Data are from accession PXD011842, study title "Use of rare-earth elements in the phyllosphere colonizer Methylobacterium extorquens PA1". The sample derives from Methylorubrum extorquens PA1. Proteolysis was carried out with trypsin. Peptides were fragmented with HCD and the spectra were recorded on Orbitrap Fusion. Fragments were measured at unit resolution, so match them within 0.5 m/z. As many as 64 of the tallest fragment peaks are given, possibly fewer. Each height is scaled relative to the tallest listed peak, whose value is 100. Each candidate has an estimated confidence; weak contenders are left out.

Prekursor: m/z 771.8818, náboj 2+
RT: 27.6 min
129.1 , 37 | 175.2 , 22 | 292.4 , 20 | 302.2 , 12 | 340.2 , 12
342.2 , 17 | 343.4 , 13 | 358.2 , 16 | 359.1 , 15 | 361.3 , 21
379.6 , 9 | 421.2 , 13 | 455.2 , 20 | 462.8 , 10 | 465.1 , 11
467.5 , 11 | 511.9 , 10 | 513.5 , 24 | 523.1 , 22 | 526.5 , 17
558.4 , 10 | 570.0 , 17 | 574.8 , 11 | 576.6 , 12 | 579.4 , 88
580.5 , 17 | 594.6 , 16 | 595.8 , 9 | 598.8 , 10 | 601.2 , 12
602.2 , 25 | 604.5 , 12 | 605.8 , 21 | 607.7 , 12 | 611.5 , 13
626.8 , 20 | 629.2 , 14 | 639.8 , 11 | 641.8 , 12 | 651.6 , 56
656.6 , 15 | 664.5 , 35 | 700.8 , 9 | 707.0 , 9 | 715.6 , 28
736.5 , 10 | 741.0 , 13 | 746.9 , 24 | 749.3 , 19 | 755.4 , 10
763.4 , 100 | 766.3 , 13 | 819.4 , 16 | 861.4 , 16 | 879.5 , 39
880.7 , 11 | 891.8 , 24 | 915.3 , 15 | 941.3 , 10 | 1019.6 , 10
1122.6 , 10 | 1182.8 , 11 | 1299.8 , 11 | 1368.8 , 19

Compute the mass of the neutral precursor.
1541.749 Da, where the mass equals 2 times (m/z − 1.00728).

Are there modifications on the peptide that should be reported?
The answer is no.

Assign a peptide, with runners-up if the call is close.
LKYTEEDFRGER
Match probability: 98%
Other contenders: none close

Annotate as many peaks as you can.
  175.2 y(1) +R
  361.3 y(3) +GE
  664.5 y(5) +FR
  570.0 y(9)^2
  651.6 y(10)^2 +Y
  715.6 y(11)^2 +K
  879.5 b(7)
  1182.8 b(9) +FR
  1368.8 b(11) +GE
  736.5 a(6)
  880.7 b(7) M+1

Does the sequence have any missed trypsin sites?
It contains 2, located after K2 and R9.